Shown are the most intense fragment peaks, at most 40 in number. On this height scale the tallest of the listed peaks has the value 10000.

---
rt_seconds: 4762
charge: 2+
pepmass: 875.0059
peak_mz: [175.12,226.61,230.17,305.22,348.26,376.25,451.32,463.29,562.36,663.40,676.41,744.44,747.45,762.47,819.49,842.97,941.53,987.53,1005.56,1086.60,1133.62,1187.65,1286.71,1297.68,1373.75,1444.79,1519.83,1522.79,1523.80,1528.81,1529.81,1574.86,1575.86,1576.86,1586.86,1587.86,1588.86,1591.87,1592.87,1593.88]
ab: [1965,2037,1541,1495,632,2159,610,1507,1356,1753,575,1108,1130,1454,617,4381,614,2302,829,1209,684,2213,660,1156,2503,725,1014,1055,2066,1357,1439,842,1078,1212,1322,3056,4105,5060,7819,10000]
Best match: [+304.2071]-ASVTVGGEQISAIGR [probable]
Modified residues: a TMTpro tag on the N-terminus
Mass error: +12.5 ppm
Explained intensity: 31%
Bond coverage: 9 of 14
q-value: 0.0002
Protein match: D-aminoacyl-tRNA deacylase 1 (Dtd1, Q9DD18)
Location: 11-25
Protein's organism: Mus musculus
Stretches of unproven order: G7-E8, I10-G14
Peaks accounted for: y1 (175.12) | y7 (744.44) | y10 (987.53) | y11 (1086.60) | y12 (1187.65) | y13 (1286.71) | y14 (1373.75) | b1 (376.25) | b2 (463.29) | b3 (562.36) | b4 (663.40) | b5 (762.47) | b6 (819.49) | b8 (1005.56) | b9 (1133.62) | a1 (348.26) | whole tag (305.22)

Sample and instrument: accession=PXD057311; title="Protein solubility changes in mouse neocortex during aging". This one is from Mus musculus. Conditions of this sample: run type: fraction series; material: neocortex; fraction: basic pH fraction 64. The protein sample was treated with trypsin for digestion. Fragmentation by HCD; spectra measured on Orbitrap Exploris 480.